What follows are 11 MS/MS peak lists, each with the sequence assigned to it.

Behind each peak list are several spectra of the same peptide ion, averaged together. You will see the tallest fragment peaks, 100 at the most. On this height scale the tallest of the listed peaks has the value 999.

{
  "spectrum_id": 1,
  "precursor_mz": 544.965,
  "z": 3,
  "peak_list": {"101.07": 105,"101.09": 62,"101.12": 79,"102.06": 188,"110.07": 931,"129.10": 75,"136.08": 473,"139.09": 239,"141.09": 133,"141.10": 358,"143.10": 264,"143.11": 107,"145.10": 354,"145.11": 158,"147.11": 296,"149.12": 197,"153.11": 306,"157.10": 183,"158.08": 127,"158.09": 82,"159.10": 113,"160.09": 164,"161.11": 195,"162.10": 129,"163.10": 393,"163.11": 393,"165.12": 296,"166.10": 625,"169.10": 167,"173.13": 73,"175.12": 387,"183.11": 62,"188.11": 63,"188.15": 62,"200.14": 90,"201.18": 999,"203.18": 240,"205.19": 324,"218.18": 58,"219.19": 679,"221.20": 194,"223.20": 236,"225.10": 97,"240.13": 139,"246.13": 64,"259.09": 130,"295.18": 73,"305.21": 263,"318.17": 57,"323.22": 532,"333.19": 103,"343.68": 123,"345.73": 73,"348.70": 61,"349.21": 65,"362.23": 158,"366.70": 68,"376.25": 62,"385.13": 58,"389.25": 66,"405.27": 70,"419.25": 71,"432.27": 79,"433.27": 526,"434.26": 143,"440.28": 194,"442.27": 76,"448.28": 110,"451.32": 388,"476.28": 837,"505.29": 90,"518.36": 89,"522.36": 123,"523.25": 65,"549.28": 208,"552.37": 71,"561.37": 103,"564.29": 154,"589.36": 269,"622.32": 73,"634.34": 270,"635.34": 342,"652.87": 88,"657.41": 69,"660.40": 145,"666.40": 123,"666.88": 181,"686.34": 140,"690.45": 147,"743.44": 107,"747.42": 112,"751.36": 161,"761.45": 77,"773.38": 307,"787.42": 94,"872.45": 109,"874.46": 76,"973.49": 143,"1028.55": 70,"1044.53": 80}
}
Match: (+304.21)-GNIATVSHC(+57.02)ITR
Probability correct: 0.99
Fragment assignments: imm H (110.07), y1-NH3 (158.09), y1 (175.12), tag ion (305.21), y5^2+ (343.68), b1 (362.23), int(SHC(+57.02)) (385.13), y3 (389.25), a2 (448.28), b2 (476.28), y4 (549.28), a3 (561.37), b3 (589.36), b4 (660.40), y5 (686.34), b5-H2O (743.44), b5 (761.45), y6 (773.38), y7 (872.45), y8 (973.49), y9 (1044.53)

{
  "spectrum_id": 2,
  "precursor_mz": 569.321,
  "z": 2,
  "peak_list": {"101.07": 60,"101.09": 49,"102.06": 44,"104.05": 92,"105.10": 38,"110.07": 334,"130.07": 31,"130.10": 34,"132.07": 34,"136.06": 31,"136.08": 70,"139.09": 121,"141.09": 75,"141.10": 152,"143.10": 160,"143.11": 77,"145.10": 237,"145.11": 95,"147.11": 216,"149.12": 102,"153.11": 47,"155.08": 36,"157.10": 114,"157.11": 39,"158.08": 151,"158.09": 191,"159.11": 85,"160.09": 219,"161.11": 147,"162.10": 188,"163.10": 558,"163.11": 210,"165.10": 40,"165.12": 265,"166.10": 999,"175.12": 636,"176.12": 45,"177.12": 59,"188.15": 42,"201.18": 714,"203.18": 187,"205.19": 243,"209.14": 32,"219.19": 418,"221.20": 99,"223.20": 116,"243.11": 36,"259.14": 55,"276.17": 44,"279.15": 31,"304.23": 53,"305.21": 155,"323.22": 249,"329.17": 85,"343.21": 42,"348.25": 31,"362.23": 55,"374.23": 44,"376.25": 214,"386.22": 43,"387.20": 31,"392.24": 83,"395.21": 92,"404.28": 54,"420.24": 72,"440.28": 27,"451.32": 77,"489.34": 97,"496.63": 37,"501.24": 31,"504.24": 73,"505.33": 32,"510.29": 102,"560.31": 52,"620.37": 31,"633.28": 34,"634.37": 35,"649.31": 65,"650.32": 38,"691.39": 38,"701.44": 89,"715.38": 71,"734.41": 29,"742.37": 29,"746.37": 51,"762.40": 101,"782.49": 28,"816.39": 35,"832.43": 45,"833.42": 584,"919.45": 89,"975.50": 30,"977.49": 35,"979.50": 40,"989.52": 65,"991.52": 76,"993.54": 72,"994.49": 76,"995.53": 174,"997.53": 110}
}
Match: (+304.21)-AIMNQTR
Probability correct: 0.90
Fragment assignments: imm Q (101.07), imm M (104.05), y1-H2O (157.11), y1-NH3 (158.09), y1 (175.12), y2-NH3 (259.14), y2 (276.17), tag ion (305.21), a1 (348.25), b1 (376.25), y3-H2O (386.22), y3-NH3 (387.20), b2 (489.34), y4-NH3 (501.24), parent-H2O^2+ (560.31), b3 (620.37), y5 (649.31), y5 13C (650.32), b4 (734.41), y6 (762.40)

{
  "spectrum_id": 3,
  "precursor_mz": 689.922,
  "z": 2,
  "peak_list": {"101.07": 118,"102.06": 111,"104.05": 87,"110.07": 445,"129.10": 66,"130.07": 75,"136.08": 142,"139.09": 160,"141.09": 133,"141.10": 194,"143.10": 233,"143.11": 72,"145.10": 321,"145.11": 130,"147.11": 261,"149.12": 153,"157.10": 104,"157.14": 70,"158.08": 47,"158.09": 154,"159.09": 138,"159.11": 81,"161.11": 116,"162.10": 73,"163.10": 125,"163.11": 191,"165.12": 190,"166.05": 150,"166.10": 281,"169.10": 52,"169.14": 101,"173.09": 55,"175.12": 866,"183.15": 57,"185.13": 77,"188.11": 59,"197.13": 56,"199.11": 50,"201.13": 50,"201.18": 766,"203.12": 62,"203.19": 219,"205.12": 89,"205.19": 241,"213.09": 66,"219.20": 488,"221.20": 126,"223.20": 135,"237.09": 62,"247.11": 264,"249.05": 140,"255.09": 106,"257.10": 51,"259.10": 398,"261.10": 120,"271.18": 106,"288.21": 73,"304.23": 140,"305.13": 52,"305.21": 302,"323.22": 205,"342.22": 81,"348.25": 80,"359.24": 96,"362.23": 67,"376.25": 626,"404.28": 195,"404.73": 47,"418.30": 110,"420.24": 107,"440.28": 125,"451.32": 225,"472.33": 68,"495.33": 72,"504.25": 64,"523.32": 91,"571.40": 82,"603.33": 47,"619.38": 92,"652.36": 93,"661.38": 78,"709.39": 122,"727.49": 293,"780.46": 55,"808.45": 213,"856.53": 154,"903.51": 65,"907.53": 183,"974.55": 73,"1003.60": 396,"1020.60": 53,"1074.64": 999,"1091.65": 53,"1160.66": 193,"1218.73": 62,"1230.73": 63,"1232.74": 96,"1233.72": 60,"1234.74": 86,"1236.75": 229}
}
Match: (+304.21)-AFEGVVIAIR
Probability correct: 0.99
Fragment assignments: imm E (102.06), y1-NH3 (158.09), y1 (175.12), y2-NH3 (271.18), y2 (288.21), tag ion (305.21), y3-NH3 (342.22), a1 (348.25), y3 (359.24), b1 (376.25), y4 (472.33), a2 (495.33), b2 (523.32), y5 (571.40), b3 (652.36), b4 (709.39), y7 (727.49), a5 (780.46), b5 (808.45), y8 (856.53), b6 (907.53), y9 (1003.60), b7 (1020.60), b8 (1091.65)

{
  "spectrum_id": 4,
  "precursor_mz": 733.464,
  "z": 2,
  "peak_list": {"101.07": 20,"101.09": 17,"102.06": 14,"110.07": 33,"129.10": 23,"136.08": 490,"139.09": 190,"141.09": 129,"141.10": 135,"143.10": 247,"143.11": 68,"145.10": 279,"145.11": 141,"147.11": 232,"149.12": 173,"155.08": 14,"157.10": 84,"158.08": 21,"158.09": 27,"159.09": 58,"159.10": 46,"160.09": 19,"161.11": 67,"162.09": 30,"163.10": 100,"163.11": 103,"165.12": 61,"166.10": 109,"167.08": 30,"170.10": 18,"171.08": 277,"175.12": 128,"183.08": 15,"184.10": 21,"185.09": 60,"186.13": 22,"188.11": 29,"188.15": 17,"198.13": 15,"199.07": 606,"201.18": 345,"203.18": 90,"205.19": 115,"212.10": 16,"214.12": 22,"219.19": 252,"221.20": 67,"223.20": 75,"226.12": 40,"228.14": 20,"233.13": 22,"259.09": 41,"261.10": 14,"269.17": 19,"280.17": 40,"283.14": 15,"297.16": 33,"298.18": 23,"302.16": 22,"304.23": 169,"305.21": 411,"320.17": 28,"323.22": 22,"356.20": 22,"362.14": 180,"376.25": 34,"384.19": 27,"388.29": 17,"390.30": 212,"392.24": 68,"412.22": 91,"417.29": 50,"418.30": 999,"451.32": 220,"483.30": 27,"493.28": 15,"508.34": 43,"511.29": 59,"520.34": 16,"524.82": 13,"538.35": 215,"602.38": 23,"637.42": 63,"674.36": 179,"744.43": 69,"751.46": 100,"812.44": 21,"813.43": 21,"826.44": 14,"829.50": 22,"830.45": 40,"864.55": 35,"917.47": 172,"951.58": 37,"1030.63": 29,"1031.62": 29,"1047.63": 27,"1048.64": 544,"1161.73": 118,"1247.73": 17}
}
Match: (+304.21)-IPSINVSK(+304.21)
Probability correct: 0.99
Fragment assignments: int(PSI-H2O) (280.17), int(PSI) (298.18), tag ion (305.21), a1 (390.30), int(PSIN) (412.22), b1 (418.30), y1 (451.32), int(PSINV) (511.29), y2-H2O (520.34), y7^2+ (524.82), y2 (538.35), b3 (602.38), y3 (637.42), y4 (751.46), b5 (829.50), y5 (864.55), y6 (951.58), y7-H2O (1030.63), y7-NH3 (1031.62), y7 (1048.64)

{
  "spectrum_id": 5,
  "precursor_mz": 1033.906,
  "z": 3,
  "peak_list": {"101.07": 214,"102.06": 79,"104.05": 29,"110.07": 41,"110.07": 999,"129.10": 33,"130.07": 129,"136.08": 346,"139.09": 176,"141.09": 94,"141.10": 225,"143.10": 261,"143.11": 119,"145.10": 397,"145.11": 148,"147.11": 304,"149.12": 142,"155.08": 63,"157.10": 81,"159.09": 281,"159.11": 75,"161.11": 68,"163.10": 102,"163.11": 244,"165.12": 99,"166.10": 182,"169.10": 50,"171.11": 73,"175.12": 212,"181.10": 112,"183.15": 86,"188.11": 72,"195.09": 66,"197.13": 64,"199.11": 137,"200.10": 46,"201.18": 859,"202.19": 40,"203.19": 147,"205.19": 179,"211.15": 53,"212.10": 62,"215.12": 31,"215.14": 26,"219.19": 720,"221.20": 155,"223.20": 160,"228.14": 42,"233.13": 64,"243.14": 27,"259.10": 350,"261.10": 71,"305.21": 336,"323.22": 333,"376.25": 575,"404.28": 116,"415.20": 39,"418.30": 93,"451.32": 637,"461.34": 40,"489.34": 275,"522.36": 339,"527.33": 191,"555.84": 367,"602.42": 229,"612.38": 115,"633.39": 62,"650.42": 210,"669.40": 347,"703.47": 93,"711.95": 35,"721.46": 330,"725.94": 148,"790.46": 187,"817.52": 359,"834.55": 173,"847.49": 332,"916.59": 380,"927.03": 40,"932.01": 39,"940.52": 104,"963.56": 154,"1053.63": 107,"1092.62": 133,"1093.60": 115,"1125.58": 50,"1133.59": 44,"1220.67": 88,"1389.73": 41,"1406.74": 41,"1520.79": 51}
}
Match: (+304.21)-ALLTNVHGLNLENWQEELAQAK(+304.21)
Probability correct: 0.99
Fragment assignments: imm Q (101.07), imm E (102.06), imm H (110.07), imm W (159.09), int(GL) (171.11), int(HG) (195.09), int(LT-H2O) (197.13), int(AQ) (200.10), int(LT) (215.14), int(LN) (228.14), int(LE) (243.14), int(EE) (259.10), tag ion (305.21), b1 (376.25), y1 (451.32), a2 (461.34), b2 (489.34), y2 (522.36), b7^2+ (527.33), b8^2+ (555.84), b3 (602.42), b9^2+ (612.38), y3-NH3 (633.39), y3 (650.42), b10^2+ (669.40), b4 (703.47), y4 (721.46), b11^2+ (725.94), b12^2+ (790.46), b5 (817.52), y5 (834.55), b13^2+ (847.49), b6 (916.59), b14-NH3^2+ (932.01), b14^2+ (940.52), y6 (963.56), b7 (1053.63), y7 (1092.62), b17^2+ (1133.59), y8 (1220.67), y9-NH3 (1389.73), y9 (1406.74), y10 (1520.79)

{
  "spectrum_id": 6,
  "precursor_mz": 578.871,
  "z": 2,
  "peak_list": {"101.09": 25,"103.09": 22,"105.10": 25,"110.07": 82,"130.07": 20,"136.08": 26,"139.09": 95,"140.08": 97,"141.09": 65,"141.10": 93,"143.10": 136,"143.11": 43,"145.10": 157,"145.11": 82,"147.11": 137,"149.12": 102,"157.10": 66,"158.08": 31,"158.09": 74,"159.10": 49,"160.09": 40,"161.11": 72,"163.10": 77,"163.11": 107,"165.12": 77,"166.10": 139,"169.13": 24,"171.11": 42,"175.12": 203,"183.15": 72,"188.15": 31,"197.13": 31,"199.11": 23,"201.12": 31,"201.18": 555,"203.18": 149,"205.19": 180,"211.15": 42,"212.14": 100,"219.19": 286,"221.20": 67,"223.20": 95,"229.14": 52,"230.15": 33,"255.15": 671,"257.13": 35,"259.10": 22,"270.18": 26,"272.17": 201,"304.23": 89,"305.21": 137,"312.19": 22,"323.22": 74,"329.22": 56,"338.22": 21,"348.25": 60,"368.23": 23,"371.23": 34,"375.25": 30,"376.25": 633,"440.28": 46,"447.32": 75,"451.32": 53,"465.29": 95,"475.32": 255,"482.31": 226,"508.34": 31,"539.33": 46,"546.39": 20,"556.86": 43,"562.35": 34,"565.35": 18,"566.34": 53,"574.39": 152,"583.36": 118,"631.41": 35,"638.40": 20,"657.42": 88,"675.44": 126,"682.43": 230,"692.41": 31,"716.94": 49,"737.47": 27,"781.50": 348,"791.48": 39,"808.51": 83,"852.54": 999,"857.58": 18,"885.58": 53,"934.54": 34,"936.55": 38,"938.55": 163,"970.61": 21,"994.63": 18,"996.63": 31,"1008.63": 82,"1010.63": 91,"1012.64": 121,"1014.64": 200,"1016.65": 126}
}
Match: (+304.21)-AVVTPLPR
Probability correct: 0.99
Fragment assignments: y1-NH3 (158.09), y1 (175.12), y2-NH3 (255.15), y2 (272.17), tag ion (305.21), int(TPL) (312.19), a1 (348.25), y3-NH3 (368.23), b1 (376.25), a2 (447.32), y4-NH3 (465.29), b2 (475.32), y4 (482.31), a3 (546.39), y5-H2O (565.35), b3 (574.39), y5 (583.36), b4-H2O (657.42), b4 (675.44), y6 (682.43), y7 (781.50), a6 (857.58), b6 (885.58)

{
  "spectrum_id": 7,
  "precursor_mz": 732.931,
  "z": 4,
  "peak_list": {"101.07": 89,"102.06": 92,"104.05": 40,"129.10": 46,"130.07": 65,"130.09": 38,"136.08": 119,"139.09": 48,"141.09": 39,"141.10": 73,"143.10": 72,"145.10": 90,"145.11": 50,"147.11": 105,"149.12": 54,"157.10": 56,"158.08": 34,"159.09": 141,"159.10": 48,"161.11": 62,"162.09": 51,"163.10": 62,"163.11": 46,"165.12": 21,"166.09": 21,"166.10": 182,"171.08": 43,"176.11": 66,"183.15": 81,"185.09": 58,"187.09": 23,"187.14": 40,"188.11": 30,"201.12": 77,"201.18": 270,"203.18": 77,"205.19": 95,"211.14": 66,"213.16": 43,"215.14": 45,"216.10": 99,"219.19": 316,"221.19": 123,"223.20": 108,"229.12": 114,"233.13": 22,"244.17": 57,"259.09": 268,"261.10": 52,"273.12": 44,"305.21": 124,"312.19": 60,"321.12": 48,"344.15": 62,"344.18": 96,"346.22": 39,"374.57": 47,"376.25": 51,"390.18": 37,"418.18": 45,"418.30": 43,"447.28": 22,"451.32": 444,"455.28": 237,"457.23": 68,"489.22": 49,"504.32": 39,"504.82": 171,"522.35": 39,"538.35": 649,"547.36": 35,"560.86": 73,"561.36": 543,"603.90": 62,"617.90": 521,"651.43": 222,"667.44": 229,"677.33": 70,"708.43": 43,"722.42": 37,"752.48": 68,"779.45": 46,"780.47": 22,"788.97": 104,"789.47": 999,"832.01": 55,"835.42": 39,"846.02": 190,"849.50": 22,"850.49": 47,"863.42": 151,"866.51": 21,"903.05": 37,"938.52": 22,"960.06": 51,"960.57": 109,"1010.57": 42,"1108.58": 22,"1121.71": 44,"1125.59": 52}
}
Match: (+304.21)-GK(+304.21)DVLIVEDIIDSGNTLSK(+304.21)
Probability correct: 0.99
Fragment assignments: imm E (102.06), int(TL-CO) (187.14), int(LS) (201.12), int(VL) (213.16), int(TL) (215.14), int(NT) (216.10), int(VE) (229.12), int(GNT) (273.12), tag ion (305.21), int(VED) (344.15), y1 (451.32), b3^2+ (455.28), int(IVED) (457.23), b4^2+ (504.82), y2 (538.35), b5^2+ (561.36), b6^2+ (617.90), y3 (651.43), b7^2+ (667.44), y4 (752.48), b9-H2O^2+ (780.47), b9^2+ (789.47), b10^2+ (846.02), y5-NH3 (849.50), y5 (866.51), b12^2+ (960.06), b12^2+ 13C (960.57), y7 (1010.57), y8-NH3 (1108.58), b5 (1121.71), y8 (1125.59)

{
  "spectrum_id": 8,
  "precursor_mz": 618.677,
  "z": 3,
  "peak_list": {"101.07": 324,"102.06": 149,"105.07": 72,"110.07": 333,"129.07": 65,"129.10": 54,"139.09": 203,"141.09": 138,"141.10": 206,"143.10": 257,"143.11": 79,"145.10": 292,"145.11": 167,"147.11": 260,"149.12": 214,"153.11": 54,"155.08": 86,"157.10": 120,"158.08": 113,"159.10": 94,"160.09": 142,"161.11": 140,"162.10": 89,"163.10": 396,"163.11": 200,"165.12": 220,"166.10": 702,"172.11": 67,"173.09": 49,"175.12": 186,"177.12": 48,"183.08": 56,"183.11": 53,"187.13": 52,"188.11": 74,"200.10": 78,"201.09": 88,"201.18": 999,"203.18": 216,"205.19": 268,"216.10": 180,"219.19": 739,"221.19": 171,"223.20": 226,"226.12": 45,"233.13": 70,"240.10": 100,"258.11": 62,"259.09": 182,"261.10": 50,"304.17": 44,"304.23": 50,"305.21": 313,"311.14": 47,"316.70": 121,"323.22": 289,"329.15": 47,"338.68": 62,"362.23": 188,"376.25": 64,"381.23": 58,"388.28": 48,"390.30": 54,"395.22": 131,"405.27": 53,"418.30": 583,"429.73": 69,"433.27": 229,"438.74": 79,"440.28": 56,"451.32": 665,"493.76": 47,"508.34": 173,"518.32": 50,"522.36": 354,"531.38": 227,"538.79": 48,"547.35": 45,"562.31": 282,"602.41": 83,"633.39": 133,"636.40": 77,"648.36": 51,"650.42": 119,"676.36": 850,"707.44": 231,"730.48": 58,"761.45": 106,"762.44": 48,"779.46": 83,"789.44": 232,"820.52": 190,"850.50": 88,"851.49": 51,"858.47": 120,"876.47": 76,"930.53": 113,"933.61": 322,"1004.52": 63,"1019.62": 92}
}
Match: (+304.21)-GAENISQAEQAK(+304.21)
Probability correct: 0.99
Fragment assignments: imm Q (101.07), imm E (102.06), tag ion (305.21), int(QAE-H2O) (311.14), int(QAE) (329.15), b1 (362.23), y4-H2O^2+ (381.23), a2 (405.27), b2 (433.27), y1 (451.32), y2 (522.36), b3 (562.31), y3-NH3 (633.39), a4 (648.36), y3 (650.42), b4 (676.36), y4-H2O (761.45), y4-NH3 (762.44), y4 (779.46), b5 (789.44), y5 (850.50), b6-H2O (858.47), b6 (876.47), b7 (1004.52)

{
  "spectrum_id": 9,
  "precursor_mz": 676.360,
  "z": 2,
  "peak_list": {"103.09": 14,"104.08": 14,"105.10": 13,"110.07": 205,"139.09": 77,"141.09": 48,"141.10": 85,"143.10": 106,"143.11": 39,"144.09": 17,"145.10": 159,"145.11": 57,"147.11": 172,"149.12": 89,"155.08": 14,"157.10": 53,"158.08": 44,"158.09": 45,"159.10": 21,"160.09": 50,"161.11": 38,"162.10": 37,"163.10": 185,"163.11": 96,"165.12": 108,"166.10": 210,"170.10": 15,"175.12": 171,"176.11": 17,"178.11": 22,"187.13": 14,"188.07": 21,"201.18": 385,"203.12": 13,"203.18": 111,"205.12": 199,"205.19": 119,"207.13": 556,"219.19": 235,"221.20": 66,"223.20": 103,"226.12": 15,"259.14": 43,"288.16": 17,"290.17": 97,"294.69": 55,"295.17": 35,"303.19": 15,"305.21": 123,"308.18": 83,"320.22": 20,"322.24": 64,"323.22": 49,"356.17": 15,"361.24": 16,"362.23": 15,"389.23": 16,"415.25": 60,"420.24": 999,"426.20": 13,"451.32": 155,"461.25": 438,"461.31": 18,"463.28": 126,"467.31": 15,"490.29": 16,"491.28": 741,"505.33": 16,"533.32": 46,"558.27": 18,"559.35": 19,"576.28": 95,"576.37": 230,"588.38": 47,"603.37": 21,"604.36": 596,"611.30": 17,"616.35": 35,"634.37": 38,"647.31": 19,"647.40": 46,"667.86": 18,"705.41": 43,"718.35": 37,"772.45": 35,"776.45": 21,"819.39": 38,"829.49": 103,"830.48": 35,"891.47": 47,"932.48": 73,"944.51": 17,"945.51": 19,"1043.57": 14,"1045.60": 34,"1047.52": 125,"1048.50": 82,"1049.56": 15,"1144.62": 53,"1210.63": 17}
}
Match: (+304.21)-DLTAADGQTR
Probability correct: 0.99
Fragment assignments: y1-NH3 (158.09), y1 (175.12), y2-NH3 (259.14), tag ion (305.21), b1 (420.24), y4 (461.25), a2 (505.33), b2 (533.32), y5-H2O (558.27), y5 (576.28), b3 (634.37), y6 (647.31), b4 (705.41), y7 (718.35), b5 (776.45), y8 (819.39), b6 (891.47), y9 (932.48)

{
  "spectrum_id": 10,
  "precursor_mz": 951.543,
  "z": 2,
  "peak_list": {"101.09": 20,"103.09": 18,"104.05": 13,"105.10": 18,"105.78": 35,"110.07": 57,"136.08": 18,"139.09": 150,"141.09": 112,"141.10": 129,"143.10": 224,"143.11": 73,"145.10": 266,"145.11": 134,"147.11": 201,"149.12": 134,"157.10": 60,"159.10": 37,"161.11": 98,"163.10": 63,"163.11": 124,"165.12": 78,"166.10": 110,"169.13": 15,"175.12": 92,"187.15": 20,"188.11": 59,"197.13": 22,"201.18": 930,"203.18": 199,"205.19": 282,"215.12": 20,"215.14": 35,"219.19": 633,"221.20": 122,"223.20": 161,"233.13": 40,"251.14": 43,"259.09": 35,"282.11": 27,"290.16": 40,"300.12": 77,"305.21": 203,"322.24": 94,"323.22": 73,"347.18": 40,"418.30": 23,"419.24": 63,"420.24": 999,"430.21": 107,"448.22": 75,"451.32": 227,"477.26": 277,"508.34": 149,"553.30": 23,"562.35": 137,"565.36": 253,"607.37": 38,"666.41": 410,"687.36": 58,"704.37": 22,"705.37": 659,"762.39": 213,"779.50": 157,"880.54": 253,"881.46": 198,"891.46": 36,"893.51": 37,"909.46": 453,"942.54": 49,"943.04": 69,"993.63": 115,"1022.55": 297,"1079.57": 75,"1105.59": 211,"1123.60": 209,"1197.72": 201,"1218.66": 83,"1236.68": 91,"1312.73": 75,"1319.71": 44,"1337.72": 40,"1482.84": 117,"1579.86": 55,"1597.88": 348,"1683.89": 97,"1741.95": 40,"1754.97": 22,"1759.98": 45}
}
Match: (+304.21)-DGLDGFITITGGK(+304.21)
Probability correct: 0.99
Fragment assignments: int(IT-CO) (187.15), int(IT-H2O) (197.13), int(IT) (215.14), tag ion (305.21), b1 (420.24), y1 (451.32), b2 (477.26), y2 (508.34), a3 (562.35), y3 (565.36), y4 (666.41), b4-H2O (687.36), b4 (705.37), b5 (762.39), y5 (779.50), y6 (880.54), a6 (881.46), b6-H2O (891.46), b6 (909.46), parent-H2O^2+ (942.54), parent-NH3^2+ (943.04), y7 (993.63), b7 (1022.55), b8-H2O (1105.59), b8 (1123.60), y9 (1197.72), b9-H2O (1218.66), b9 (1236.68), y10 (1312.73), b10-H2O (1319.71), b10 (1337.72), y12 (1482.84)

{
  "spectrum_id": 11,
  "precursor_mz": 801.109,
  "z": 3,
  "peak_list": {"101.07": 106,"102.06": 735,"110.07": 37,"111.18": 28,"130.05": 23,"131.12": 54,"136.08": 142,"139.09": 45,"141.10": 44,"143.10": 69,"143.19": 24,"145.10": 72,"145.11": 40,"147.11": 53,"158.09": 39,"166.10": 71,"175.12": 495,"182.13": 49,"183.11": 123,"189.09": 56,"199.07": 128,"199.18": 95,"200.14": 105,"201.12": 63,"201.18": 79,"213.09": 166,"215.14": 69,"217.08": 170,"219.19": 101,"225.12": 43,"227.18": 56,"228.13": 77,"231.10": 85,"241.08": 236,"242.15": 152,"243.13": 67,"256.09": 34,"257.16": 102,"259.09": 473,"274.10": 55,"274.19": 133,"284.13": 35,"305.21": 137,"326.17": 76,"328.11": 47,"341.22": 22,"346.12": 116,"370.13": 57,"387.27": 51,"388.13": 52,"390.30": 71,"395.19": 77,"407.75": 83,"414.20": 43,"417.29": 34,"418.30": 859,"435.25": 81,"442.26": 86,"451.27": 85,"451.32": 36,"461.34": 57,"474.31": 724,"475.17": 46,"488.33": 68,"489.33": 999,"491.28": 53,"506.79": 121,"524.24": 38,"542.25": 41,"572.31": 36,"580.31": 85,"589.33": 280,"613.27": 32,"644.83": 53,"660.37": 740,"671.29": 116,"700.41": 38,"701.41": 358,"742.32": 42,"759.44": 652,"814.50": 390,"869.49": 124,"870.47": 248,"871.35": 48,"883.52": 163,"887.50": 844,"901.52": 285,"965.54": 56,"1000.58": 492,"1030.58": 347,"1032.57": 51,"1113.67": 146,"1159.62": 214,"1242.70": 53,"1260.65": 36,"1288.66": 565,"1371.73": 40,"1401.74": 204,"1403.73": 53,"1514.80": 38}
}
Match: (+304.21)-IAPDLSEEELIQVADSLVR
Probability correct: 0.99
Fragment assignments: imm Q (101.07), imm E (102.06), y1-NH3 (158.09), y1 (175.12), int(LS-H2O) (183.11), int(SE-CO) (189.09), int(SE-H2O) (199.07), int(LI-CO) (199.18), int(QV-CO) (200.14), int(LS) (201.12), int(PD) (213.09), int(EL-CO) (215.14), int(SE) (217.08), int(EL-H2O) (225.12), int(LI) (227.18), int(QV) (228.13), int(EE-CO) (231.10), int(EE-H2O) (241.08), int(IQ) (242.15), int(EL) (243.13), int(ADS-H2O) (256.09), y2-NH3 (257.16), int(EE) (259.09), int(ADS) (274.10), y2 (274.19), int(APD) (284.13), tag ion (305.21), int(PDL) (326.17), int(SEE-H2O) (328.11), int(IQV) (341.22), int(SEE) (346.12), int(EEE-H2O) (370.13), y3 (387.27), int(EEE) (388.13), a1 (390.30), int(QVAD) (414.20), b1 (418.30), y8-H2O^2+ (435.25), a2 (461.34), y4 (474.31), int(SEEE) (475.17), b2 (489.33), int(PDLSE) (542.25), y5-NH3 (572.31), y5 (589.33), y6 (660.37), int(PDLSEE) (671.29), b4 (701.41), y7 (759.44), b5 (814.50), y8-H2O (869.49), y8-NH3 (870.47), b6-H2O (883.52), y8 (887.50), b6 (901.52), y9 (1000.58), b7 (1030.58), y10 (1113.67), b8 (1159.62), y11 (1242.70), b9 (1288.66), b10 (1401.74)

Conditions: Species of origin: Escherichia coli. Acquired with HCD fragmentation.